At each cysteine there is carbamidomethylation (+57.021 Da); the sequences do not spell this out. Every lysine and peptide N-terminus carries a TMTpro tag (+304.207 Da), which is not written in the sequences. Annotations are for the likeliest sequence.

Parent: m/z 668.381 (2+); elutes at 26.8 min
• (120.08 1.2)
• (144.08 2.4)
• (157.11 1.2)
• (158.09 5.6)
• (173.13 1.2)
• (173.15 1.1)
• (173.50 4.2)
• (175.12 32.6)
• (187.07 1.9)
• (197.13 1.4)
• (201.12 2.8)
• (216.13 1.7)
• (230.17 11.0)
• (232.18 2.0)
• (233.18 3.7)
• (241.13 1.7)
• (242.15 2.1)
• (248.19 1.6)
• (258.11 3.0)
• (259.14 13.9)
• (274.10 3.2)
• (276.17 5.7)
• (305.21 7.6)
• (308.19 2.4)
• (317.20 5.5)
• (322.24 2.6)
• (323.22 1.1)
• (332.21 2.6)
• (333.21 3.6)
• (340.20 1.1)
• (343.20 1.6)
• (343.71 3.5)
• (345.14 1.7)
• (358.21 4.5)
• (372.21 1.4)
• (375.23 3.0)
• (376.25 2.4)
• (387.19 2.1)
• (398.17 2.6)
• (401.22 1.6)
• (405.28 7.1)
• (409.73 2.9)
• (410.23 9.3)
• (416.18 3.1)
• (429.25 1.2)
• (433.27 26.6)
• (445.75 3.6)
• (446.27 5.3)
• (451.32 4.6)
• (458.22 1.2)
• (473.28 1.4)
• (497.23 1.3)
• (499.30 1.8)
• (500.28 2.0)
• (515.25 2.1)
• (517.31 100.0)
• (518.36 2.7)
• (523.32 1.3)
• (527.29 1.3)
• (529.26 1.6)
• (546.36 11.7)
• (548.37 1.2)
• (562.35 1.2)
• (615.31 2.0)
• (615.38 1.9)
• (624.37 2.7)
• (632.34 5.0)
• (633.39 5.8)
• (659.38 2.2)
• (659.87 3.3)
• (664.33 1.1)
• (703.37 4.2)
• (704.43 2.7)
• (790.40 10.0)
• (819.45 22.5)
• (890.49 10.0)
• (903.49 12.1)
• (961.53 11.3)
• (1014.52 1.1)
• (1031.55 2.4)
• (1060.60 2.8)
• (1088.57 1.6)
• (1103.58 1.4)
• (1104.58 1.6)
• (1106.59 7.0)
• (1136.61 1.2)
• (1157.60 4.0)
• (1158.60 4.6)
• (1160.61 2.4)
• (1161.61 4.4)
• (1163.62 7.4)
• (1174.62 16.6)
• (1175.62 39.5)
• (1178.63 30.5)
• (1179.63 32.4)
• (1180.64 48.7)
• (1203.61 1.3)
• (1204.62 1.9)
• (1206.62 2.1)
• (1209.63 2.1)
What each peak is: 517.31 = y5+, 175.12 = y1+, 433.27 = b1+, 819.45 = b5+, 259.14 = y2-NH3+, 903.49 = y9+, 546.36 = b2+, 961.53 = b7+, 890.49 = b6+, 790.40 = y8+, 305.21 = intact tag, 405.28 = a1+, 633.39 = b3+, 276.17 = y2+, 158.09 = y1-NH3+, 446.27 = y4+, 632.34 = y6+, 358.21 = y3-NH3+, 703.37 = y7+, 659.87 = parent-NH3++, 274.10 = int. SAD, 258.11 = int. ADA, 375.23 = y3+, 1060.60 = b8+, 201.12 = int. LS, 518.36 = a2+, 704.43 = b4+, 659.38 = parent-H2O++, 387.19 = int. LSAD, 242.15 = int. AAV, 615.31 = y6-NH3+, 500.28 = y5-NH3+, 615.38 = b3-H2O+, 187.07 = int. AD, 499.30 = y5-H2O+, 345.14 = int. SADA, 343.20 = int. AAVT, 173.13 = int. LS-CO, 157.11 = y1-H2O+, 429.25 = y4-NH3+
First choice: QLSADAAVTR
P(correct): 99%
Next best: none
PTMs: only the fixed ones | Elemental formula: C50[13C]7H99N15[15N]2O19 | Matched intensity: 52% | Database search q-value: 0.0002 | Organism: Rattus norvegicus | Precursor neutral mass: 1334.747 Da

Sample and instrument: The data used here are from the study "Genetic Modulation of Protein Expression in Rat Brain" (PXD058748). The sample derives from Rattus norvegicus. Recorded for this sample: material: whole brain. Enzyme used for proteolysis: trypsin. Spectra were recorded on Orbitrap Fusion using HCD fragmentation.